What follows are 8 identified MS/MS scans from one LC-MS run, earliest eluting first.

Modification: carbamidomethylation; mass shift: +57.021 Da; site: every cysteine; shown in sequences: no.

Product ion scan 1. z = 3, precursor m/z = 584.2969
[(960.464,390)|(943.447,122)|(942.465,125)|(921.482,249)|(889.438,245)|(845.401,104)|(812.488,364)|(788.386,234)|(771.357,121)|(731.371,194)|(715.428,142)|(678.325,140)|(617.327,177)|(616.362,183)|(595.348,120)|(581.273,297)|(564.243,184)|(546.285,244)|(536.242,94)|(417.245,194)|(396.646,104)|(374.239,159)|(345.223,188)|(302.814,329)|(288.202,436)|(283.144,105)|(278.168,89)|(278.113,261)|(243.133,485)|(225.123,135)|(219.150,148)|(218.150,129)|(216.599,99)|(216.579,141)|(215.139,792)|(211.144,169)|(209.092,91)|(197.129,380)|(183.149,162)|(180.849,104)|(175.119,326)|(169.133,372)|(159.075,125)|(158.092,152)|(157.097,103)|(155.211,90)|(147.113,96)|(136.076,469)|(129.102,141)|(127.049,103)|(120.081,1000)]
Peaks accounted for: 175.12 y1 +R | 288.20 y2 +L | 417.25 y3 +E | 546.29 y4 +E | 617.33 y5 +A | 731.37 y6 +N | 788.39 y7 +G | 889.44 y8 +T | 960.46 y9 +A | 157.10 b2 +VG | 581.27 b5 +FYN | 678.33 b6 +P | 158.09 y1-NH3 | 771.36 y7-NH3 | 942.47 y9-H2O | 943.45 y9-NH3 | 564.24 b5-NH3 | 129.10 a2 | 159.08 int. TG | 183.15 int. PL-CO | 211.14 int. PL | 215.14 int. EL-CO | 225.12 int. EL-H2O | 243.13 int. EL | 278.11 int. YN | 120.08 immonium F | 136.08 immonium Y
Proposed sequence: VGFYNPLATGNAEELR
Chance of being right: 0.99
Other possibilities: none
Error: +0.2 ppm
Order taken from the database: V1-G2, F3-N5

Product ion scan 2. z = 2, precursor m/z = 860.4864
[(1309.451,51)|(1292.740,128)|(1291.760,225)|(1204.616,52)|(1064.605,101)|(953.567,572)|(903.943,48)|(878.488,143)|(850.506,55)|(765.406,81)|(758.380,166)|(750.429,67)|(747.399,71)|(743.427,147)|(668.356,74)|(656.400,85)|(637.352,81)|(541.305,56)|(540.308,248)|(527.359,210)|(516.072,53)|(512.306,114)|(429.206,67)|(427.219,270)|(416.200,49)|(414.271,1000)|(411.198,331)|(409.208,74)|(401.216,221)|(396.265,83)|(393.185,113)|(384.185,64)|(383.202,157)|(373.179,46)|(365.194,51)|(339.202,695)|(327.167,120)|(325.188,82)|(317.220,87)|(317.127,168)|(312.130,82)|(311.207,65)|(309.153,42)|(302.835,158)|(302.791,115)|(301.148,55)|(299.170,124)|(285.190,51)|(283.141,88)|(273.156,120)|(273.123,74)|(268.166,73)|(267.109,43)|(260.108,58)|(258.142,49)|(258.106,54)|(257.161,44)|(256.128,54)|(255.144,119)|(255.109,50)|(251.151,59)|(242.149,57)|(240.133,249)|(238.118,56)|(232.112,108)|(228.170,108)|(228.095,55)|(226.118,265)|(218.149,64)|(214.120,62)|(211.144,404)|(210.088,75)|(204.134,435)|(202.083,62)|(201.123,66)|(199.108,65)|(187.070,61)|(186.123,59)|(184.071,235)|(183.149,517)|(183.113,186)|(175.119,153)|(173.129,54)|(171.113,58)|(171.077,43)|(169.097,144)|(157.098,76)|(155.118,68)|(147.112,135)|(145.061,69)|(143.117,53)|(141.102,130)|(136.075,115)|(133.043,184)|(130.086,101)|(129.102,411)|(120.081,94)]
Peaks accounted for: 147.11 y1 +K | 204.13 y2 +G | 317.22 y3 +I | 414.27 y4 +P | 527.36 y5 +L | 656.40 y6 +E | 743.43 y7 +S | 953.57 y9 +PL | 1291.76 y12 +PLQ | 145.06 b2 +GS | 202.08 b3 +G | 301.15 b4 +V | 429.21 b6 +GA | 129.10 y1-H2O | 130.09 y1-NH3 | 186.12 y2-H2O | 1064.61 y10-NH3 | 184.07 b3-H2O | 283.14 b4-H2O | 411.20 b6-H2O | 273.16 a4 | 401.22 a6 | 214.12 int. GVG | 226.12 int. GAP | 268.17 int. PIG | 325.19 int. VGAP | 339.20 int. PLQ | 427.22 int. PLSE | 637.35 int. PLSELP
Proposed sequence: GSGVGAPLQPLSELPIGK
Chance of being right: 0.99
Other possibilities: none
Error: +0.9 ppm
Order taken from the database: G1-S2, G5-A6, P7-Q9, P10-L11

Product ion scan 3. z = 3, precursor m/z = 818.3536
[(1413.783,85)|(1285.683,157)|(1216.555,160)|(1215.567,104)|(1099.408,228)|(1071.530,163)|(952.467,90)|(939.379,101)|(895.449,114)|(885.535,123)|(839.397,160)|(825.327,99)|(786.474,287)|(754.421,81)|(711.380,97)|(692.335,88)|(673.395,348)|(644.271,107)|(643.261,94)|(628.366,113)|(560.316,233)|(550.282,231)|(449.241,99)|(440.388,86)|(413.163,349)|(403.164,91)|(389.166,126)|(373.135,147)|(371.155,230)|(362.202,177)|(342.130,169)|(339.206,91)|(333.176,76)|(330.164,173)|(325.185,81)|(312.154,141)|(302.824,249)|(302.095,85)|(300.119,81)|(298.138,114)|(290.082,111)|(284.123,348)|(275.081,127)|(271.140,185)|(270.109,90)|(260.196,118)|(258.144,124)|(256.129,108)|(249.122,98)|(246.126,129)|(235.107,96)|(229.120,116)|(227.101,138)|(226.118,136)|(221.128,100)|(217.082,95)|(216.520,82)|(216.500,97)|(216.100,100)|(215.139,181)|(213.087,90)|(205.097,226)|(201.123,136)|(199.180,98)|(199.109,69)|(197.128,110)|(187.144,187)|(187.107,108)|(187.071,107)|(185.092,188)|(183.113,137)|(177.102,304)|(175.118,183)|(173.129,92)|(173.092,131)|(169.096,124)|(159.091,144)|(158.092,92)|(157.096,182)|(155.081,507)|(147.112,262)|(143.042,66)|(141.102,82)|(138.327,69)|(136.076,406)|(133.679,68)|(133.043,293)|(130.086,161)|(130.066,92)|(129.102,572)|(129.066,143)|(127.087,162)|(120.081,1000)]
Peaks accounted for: 147.11 y1 +K | 362.20 y3 +SQ | 449.24 y4 +S | 550.28 y5 +T | 825.33 y7 +CD | 939.38 y8 +N | 1099.41 y9 +C | 692.34 b6 | 839.40 b7 +F | 952.47 b8 +L | 129.10 y1-H2O | 130.09 y1-NH3 | 258.14 y2-NH3 | 173.09 y3-NH3++ | 226.12 b2-H2O | 227.10 b2-NH3 | 284.12 b3-NH3 | 199.11 b4-NH3++ | 403.16 int. LEC | 120.08 immonium F | 133.04 immonium C(cam) | 136.08 immonium Y
Proposed sequence: DKGIYDFLECICNCDTSSQK
Chance of being right: 0.99
Other possibilities: none
Error: +1.8 ppm
Order taken from the database: D1-D6, E9-I11, C14-D15, S18-Q19

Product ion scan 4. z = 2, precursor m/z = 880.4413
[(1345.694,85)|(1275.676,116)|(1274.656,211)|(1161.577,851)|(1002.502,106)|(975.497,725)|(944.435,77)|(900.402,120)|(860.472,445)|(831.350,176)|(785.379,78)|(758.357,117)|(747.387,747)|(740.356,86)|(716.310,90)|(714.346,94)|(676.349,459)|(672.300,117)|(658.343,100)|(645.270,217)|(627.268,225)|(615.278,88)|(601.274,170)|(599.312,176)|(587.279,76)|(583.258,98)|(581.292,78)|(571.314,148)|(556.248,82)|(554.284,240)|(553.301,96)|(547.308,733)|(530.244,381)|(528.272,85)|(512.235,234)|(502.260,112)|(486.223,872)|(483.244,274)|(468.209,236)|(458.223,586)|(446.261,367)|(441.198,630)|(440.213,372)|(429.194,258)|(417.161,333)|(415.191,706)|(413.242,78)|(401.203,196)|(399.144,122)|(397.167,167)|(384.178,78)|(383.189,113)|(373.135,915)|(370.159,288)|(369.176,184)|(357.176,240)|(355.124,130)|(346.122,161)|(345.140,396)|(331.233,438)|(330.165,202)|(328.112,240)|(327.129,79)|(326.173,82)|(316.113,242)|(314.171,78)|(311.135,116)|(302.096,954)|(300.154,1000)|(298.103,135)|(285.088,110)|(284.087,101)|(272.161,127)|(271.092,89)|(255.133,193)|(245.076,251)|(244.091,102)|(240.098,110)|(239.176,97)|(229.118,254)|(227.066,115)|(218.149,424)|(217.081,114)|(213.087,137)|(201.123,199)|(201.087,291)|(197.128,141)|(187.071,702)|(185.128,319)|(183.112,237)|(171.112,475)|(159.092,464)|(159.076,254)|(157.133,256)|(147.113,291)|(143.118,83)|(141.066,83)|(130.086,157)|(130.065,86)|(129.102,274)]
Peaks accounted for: 147.11 y1 +K | 218.15 y2 +A | 331.23 y3 +L | 446.26 y4 +D | 547.31 y5 +T | 676.35 y6 +E | 747.39 y7 +A | 860.47 y8 +I | 975.50 y9 +D | 1161.58 y10 +W | 581.29 y10++ | 1274.66 y11 +L | 1345.69 y12 +A | 171.11 b2 +IG | 300.15 b3 +E | 486.22 b5 +DA | 785.38 b7 +LW | 900.40 b8 +D | 129.10 y1-H2O | 130.09 y1-NH3 | 201.12 y2-NH3 | 658.34 y6-H2O | 397.17 b4-H2O | 468.21 b5-H2O | 143.12 a2 | 272.16 a3 | 458.22 a5 | 157.13 int. AL-CO | 159.08 int. GE-CO | 185.13 int. AL | 187.07 int. GE | 201.09 int. AE | 217.08 int. TD | 227.07 int. ED-H2O | 229.12 int. DI | 245.08 int. ED | 284.09 int. GED-H2O | 298.10 int. EDA-H2O | 302.10 int. GED | 314.17 int. IAE | 316.11 int. EDA | 328.11 int. ETD-H2O | 330.17 int. TDL | 346.12 int. ETD | 373.14 int. GEDA | 401.20 int. TDLA | 417.16 int. AETD | 429.19 int. EDAL | 159.09 immonium W
Proposed sequence: IGEDALWDIAETDLAK
Chance of being right: 0.99
Other possibilities: none
Error: +0.3 ppm
Order taken from the database: I1-G2

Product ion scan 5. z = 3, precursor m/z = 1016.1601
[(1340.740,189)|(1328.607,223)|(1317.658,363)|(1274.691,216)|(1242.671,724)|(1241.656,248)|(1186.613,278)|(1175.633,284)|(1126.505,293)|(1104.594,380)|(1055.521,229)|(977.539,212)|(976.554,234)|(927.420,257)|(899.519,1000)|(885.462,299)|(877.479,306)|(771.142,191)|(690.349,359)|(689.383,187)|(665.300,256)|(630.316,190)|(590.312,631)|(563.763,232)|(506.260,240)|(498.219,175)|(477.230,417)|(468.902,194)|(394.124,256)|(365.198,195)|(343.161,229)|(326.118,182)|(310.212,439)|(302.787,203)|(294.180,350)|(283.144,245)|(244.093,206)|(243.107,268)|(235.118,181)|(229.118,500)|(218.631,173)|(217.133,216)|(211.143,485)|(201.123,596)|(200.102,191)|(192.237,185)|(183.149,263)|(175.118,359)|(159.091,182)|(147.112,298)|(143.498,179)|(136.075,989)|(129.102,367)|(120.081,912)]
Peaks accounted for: 147.11 y1 +K | 477.23 y4 +NTD | 590.31 y5 +L | 689.38 y6 +V | 899.52 y8 +PL | 1175.63 y10 +FE | 1274.69 y11 +V | 229.12 b2 +DI | 343.16 b3 +N | 690.35 b6 +PHL | 1126.51 b10 | 563.76 b10++ | 1328.61 b12 +MA | 129.10 y1-H2O | 927.42 b17-H2O++ | 201.12 a2 | 183.15 int. PL-CO | 200.10 int. AQ | 211.14 int. PL | 235.12 int. PH | 243.11 int. QN | 310.21 int. PLV | 120.08 immonium F | 136.08 immonium Y
Proposed sequence: DINPHLYSGEMAAQNMVFEPLVLNTDK
Chance of being right: 0.90
Other possibilities: none
Error: +0.3 ppm
Order taken from the database: D1-I2, P4-L6, Y7-E10, M11-A12, A13-M16, F18-E19, P20-L21, N24-D26

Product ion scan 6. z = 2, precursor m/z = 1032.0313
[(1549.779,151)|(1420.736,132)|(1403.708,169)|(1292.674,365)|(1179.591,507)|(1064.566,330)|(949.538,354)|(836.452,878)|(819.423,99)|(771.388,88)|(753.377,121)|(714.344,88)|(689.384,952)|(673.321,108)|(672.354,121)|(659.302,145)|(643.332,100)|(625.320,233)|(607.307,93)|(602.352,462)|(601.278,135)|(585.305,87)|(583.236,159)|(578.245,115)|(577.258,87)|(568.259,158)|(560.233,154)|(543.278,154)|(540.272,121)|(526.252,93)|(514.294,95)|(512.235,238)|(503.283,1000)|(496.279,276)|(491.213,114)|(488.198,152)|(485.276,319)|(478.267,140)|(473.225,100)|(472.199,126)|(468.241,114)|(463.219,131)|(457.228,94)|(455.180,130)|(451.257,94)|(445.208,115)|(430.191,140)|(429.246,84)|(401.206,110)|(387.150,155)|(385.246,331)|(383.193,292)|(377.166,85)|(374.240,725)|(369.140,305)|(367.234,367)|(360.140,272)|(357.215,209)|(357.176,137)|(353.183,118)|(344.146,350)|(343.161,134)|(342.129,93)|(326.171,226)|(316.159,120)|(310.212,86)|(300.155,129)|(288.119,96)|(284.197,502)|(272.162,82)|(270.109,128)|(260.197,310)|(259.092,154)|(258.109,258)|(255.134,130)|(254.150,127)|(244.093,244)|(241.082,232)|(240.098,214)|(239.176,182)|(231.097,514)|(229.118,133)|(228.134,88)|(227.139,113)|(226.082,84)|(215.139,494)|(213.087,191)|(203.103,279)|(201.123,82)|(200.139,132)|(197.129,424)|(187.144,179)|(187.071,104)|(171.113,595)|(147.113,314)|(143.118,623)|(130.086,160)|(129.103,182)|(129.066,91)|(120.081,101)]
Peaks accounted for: 147.11 y1 +K | 260.20 y2 +L | 374.24 y3 +N | 503.28 y4 +E | 602.35 y5 +V | 689.38 y6 +S | 836.45 y7 +F | 949.54 y8 +I | 1064.57 y9 +D | 1179.59 y10 +D | 1292.67 y11 +L | 1420.74 y12 +Q | 1549.78 y13 +E | 171.11 b2 +GL | 284.20 b3 +L | 385.25 b4 +T | 643.33 b6 +EE | 771.39 b7 +Q | 129.10 y1-H2O | 130.09 y1-NH3 | 357.22 y3-NH3 | 485.28 y4-H2O | 672.35 y6-NH3 | 819.42 y7-NH3 | 1403.71 y12-NH3 | 367.23 b4-H2O | 496.28 b5-H2O | 625.32 b6-H2O | 753.38 b7-H2O | 143.12 a2 | 187.14 int. LT-CO | 197.13 int. LT-H2O | 200.14 int. NL-CO | 201.12 int. LD-CO | 203.10 int. TE-CO | 213.09 int. TE-H2O | 215.14 int. LT | 226.08 int. EN-H2O | 228.13 int. NL | 229.12 int. LD | 231.10 int. TE | 240.10 int. EQ-H2O | 241.08 int. EE-H2O | 244.09 int. EN | 258.11 int. EQ | 259.09 int. EE | 342.13 int. TEE-H2O | 343.16 int. VEN | 344.15 int. LDD | 357.18 int. QLD | 360.14 int. TEE | 369.14 int. EEQ-H2O | 387.15 int. EEQ | 430.19 int. SVEN | 457.23 int. LDDI | 463.22 int. DIFS | 473.23 int. LTEE | 488.20 int. TEEQ | 491.21 int. DDIF | 120.08 immonium F
Proposed sequence: GLLTEEQLDDIFSVENLK
Chance of being right: 0.99
Other possibilities: none
Error: +0.5 ppm
Order taken from the database: G1-L2

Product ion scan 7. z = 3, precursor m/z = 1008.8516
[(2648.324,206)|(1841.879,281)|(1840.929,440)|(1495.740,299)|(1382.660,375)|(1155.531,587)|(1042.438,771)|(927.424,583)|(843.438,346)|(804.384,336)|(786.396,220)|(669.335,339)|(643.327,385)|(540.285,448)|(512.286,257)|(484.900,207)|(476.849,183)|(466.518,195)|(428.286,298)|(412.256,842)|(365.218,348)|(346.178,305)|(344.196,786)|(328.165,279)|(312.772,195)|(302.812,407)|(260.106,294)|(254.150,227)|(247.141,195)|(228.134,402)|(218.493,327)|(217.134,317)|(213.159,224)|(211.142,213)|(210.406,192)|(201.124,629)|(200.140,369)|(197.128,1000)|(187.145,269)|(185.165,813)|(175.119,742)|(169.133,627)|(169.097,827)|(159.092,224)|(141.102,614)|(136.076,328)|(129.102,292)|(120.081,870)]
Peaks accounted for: 175.12 y1 +R | 540.29 y4 +HLD | 669.34 y5 +E | 927.42 y7 +EE | 1042.44 y8 +D | 1155.53 y9 +I | 1382.66 y11 +NL | 1495.74 y12 +I | 1840.93 y15 +PFT | 213.16 b2 +VI | 185.17 a2 | 328.17 int. PFT-H2O | 344.20 int. PVF | 346.18 int. PFT | 365.22 int. PAPV | 512.29 int. PAPVF | 643.33 int. PAPVFM | 120.08 immonium F
Proposed sequence: VIPAPVFMSLEPFTINLIDEEEHLDR
Chance of being right: 0.90
Other possibilities: none
Error: +0.5 ppm
Order taken from the database: V1-I2, P3-E11, P12-T14, N16-L17, H23-D25

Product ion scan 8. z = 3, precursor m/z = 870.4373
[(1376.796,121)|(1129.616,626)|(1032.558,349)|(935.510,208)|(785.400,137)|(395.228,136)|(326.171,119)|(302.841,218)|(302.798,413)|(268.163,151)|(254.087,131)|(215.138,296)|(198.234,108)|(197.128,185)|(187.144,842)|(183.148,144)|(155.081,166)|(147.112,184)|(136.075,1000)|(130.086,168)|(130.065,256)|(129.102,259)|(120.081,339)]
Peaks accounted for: 147.11 y1 +K | 395.23 y3 +FT | 935.51 y8 | 1032.56 y9 +P | 1129.62 y10 +P | 215.14 b2 +TI | 129.10 y1-H2O | 130.09 y1-NH3 | 197.13 b2-H2O | 187.14 a2 | 155.08 int. PG | 268.16 int. PGL | 120.08 immonium F | 136.08 immonium Y
Proposed sequence: TIYFYNWTEYVPPGLLEQFTK
Chance of being right: 0.90
Other possibilities: none
Error: +0.4 ppm
Order taken from the database: T1-I2, Y3-V11, G14-Q18, F19-T20

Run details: The study's record names Candida albicans and Proteus mirabilis HI4320. The sample: strain: HI4320; medium: KBM cell culture medium; treatment: none (unconditioned medium); time: 5 h. Enzyme used for proteolysis: trypsin. Spectrometer: Q Exactive HF.